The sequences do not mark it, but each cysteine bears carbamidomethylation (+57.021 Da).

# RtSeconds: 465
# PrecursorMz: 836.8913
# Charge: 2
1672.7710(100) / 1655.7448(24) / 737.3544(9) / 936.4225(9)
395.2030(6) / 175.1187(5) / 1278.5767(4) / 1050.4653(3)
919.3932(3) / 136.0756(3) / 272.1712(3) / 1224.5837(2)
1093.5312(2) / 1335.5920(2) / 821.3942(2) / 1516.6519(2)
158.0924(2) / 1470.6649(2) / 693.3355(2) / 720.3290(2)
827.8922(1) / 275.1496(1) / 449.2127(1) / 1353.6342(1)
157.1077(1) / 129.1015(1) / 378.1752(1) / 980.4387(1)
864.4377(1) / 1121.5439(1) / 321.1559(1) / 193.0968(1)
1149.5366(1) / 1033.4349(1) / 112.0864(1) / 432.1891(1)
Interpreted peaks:
* 175.1187 = y1 +R
* 395.2030 = y3 +GY
* 737.3544 = y6 +NVE
* 980.4387 = y8 +QD
* 1093.5312 = y9 +L
* 1224.5837 = y10 +M
* 1516.6519 = y12 +YE
* 449.2127 = b3 +RYE
* 693.3355 = b5 +ML
* 821.3942 = b6 +Q
* 936.4225 = b7 +D
* 1050.4653 = b8 +N
* 1149.5366 = b9 +V
* 1278.5767 = b10 +E
* 1335.5920 = b11 +G
* 157.1077 = y1-H2O
* 158.0924 = y1-NH3
* 321.1559 = y2-NH3
* 378.1752 = y3-NH3
* 720.3290 = y6-NH3
* 432.1891 = b3-NH3
* 919.3932 = b7-NH3
* 1033.4349 = b8-NH3
* 1121.5439 = a9
* 827.8922 = parent-H2O 2+
* 1672.7710 = parent
* 112.0864 = Imm-R-NH3
* 136.0756 = Imm-Y
Top hit: RYEMLQDNVEGYR
Match confidence: 99%
Could also be: none
Precursor mass error: +0.3 ppm | Backbone bonds with an ion: 11 of 12 | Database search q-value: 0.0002 | Observed mass: 1671.768 Da

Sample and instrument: enzyme=trypsin. Data acquired on Orbitrap Fusion Lumos.